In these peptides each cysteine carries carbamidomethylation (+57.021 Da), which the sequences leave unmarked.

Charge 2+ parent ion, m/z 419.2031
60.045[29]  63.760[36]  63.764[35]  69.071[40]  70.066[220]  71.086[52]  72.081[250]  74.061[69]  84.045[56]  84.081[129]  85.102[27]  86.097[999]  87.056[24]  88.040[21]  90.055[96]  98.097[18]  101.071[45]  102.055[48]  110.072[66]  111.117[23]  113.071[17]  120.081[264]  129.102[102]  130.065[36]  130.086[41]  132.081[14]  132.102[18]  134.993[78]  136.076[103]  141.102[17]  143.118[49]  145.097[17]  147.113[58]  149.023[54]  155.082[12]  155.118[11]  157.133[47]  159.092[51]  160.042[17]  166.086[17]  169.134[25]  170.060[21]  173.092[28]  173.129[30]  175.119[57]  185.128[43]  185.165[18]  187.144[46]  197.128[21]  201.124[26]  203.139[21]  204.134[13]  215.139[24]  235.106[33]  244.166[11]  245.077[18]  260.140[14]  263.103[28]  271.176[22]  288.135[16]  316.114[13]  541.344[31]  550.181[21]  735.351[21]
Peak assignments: nothing assigned
Candidate peptides: no confident match
Observed mass: 836.392 Da

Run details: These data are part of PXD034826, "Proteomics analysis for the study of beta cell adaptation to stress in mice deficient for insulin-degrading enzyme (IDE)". Taxon: Mus musculus. Recorded for this sample: strain: NOD; material: pancreatic islets. The protease here was trypsin. The instrument in this experiment was timsTOF. Fragments with a clear isotope pattern were recalculated as singly charged ions.